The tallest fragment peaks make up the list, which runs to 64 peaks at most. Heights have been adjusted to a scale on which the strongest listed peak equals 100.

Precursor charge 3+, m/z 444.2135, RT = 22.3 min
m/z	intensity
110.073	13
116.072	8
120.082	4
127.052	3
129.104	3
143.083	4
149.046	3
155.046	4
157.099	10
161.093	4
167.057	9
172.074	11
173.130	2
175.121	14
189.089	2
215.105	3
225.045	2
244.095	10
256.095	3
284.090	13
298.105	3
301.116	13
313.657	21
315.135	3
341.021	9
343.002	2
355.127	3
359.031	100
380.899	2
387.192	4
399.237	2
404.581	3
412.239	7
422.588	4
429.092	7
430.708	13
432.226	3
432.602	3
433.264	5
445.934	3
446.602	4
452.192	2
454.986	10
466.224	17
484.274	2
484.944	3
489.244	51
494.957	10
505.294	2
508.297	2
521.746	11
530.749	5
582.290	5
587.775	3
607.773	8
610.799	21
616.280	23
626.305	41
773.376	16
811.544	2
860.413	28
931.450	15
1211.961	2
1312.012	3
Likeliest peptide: VGNEASFHGQER
Posterior probability: 0.99
Modified residues: none | Chemical formula: C55H83N19O20 | Calculated mass: 1329.6062 Da | Precursor mass error: +9.4 ppm | Source protein: Telomere-associated protein RIF1 (RIF1, Q5UIP0) | Location: 1921-1932 | Measured neutral mass: 1329.619 Da | Order not fixed by the main ion series: Q10-E11
Identified fragments:
110.073	13	imm. H
116.072	8	?
120.082	4	imm. F
127.052	3	?
129.104	3	a_2
143.083	4	?
149.046	3	?
155.046	4	?
157.099	10	b_2
161.093	4	?
167.057	9	?
172.074	11	internal GN
173.130	2	?
175.121	14	y_1
189.089	2	?
215.105	3	?
225.045	2	?
244.095	10	internal NE
256.095	3	?
284.090	13	?
298.105	3	?
301.116	13	internal GNE
313.657	21	y_5^2
315.135	3	internal NEA
341.021	9	?
343.002	2	?
355.127	3	?
359.031	100	?
380.899	2	?
387.192	4	y_6^2
399.237	2	?
404.581	3	?
412.239	7	?
422.588	4	?
429.092	7	?
430.708	13	y_7^2
432.226	3	y_3
432.602	3	?
433.264	5	?
445.934	3	?
446.602	4	?
452.192	2	internal HGQE
454.986	10	?
466.224	17	y_8^2
484.274	2	?
484.944	3	?
489.244	51	y_4
494.957	10	?
505.294	2	?
508.297	2	?
521.746	11	y_9-H2O^2
530.749	5	y_9^2
582.290	5	?
587.775	3	y_10^2
607.773	8	y_11-NH3^2
610.799	21	?
616.280	23	y_11^2
626.305	41	y_5
773.376	16	y_6
811.544	2	?
860.413	28	y_7
931.450	15	y_8
1211.961	2	?
1312.012	3	?

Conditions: Sample species: Homo sapiens. Fragmentation was carried out by HCD.